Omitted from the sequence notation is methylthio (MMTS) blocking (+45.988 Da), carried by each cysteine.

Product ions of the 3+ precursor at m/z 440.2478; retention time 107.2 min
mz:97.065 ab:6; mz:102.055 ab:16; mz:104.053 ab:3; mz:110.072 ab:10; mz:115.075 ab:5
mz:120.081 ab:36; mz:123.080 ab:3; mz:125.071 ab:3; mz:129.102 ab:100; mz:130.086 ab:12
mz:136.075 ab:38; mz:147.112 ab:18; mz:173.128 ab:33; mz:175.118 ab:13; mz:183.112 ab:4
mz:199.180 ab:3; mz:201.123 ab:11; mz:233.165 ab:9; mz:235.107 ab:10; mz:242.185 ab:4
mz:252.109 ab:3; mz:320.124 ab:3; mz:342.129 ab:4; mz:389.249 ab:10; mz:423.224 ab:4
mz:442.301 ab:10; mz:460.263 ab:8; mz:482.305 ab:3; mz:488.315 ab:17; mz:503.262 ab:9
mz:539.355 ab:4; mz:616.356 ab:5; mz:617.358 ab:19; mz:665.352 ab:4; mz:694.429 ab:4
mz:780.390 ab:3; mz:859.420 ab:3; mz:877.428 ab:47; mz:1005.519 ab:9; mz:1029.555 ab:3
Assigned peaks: 147.11 -> y1 +K; 423.22 -> y3 +FE; 665.35 -> y5 +EL; 877.43 -> y7 +PD; 1005.52 -> y8 +K; 503.26 -> y8^2; 201.12 -> b2 +LS; 442.30 -> b4 +IK; 539.36 -> b5 +P; 129.10 -> y1-H2O; 130.09 -> y1-NH3; 859.42 -> y7-H2O; 183.11 -> b2-H2O; 173.13 -> a2; 242.19 -> int(IK); 342.13 -> int(PDE); 102.06 -> imm. E; 120.08 -> imm. F
Shortlist:
- LSIKPDELFEK (secure)
Modified residues: none
Chemical formula: C61H99N13O19
Precursor mass error: +2.7 ppm
Matched intensity: 65%
Bonds covered: 7 of 10
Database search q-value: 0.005
Source protein: 3-hydroxy-3-methylglutaryl-coenzyme A reductase 2 (HMG2, P12684)
Protein positions: 63-73
Protein's organism: Saccharomyces cerevisiae
Precursor neutral mass: 1317.722 Da
Termini: one end was not made by the enzyme
Order not fixed by the main ion series: L1-S2, E7-L8, F9-E10

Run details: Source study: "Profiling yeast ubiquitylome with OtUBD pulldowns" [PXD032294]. Biological source: Saccharomyces cerevisiae. The study tests an affinity resin built from a high-affinity ubiquitin-binding domain (OtUBD) for enriching ubiquitylated proteins from budding yeast lysates. One experiment compares OtUBD resin with a control resin under native and denaturing lysis. A second compares OtUBD-enriched ubiquitylomes of wild-type yeast with E3 ligase deletion strains (bre1Δ, pib1Δ) by label-free quantitation. The sample: material: whole cell lysate, affinity pulldown eluate; medium: YPD; time: mid-exponential phase. The enzyme used for digestion was trypsin. The experiment used Q Exactive as its mass spectrometer.